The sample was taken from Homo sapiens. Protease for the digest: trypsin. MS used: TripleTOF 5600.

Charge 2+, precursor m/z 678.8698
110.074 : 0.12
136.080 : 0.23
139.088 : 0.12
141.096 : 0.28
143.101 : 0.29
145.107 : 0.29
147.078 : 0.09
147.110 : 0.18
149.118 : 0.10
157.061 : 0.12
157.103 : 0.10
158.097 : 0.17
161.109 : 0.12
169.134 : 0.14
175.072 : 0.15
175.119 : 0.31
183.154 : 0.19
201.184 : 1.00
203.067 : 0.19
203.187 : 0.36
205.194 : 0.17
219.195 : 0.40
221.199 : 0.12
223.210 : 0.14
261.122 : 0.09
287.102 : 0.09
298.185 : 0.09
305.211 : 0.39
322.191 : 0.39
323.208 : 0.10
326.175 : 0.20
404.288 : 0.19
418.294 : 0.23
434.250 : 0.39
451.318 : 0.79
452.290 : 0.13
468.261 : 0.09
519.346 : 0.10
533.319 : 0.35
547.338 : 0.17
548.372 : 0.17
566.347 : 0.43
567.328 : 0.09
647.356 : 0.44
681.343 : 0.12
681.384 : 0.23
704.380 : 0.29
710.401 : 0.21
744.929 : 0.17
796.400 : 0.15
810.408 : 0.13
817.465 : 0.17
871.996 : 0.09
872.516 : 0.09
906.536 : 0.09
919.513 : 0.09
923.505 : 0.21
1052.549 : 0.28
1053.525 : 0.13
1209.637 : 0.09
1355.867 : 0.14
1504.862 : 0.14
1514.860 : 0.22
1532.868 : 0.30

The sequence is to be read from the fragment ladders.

The precursor ion at m/z 678.8698 carries charge 2+, so its neutral mass is 1355.725 Da.

Start at 19.018 (water plus a proton) and follow the y series from the C-terminus:
y1 175.119: +156.101 = R
y2 322.191: +147.072 = F
y 647.356: +325.165 = an unresolved gap
y 810.408: +163.052 = Y
y 923.505: +113.097 = L/I
Beyond the last y ion, up to the whole peptide (MH+): 433.23 = E with the terminal +304.21

Start at 1.007 (a proton) and follow the b series from the N-terminus:
b1 434.250: +433.243 = E with the terminal +304.21
b2 547.338: +113.088 = L/I
b3 710.401: +163.063 = Y
b5 906.536: +196.135 = tentatively P + V, order unknown
Beyond the last b ion, up to the whole peptide (MH+, less water): 432.19 = an unresolved gap

Across the two ladders, b 906.536 to the complement of y 322.191: 129.01 = E

So far the sequence reads (+304.21)-ELY{196.135}EFR, with masses in place of the unread parts. Mass does not tell L from I, so L stands for either.

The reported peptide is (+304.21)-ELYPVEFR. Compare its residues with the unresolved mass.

Gap 196.135 -> PV (196.121)
The peptide's calculated mass is 1355.739 Da.

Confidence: very likely
Ion assignments:
y1 175.119
tag ion 305.211
y2 322.191
b1 434.250
a2 519.346
b2 547.338
y5 647.356
b3 710.401
y6 810.408
b5 906.536
y7 923.505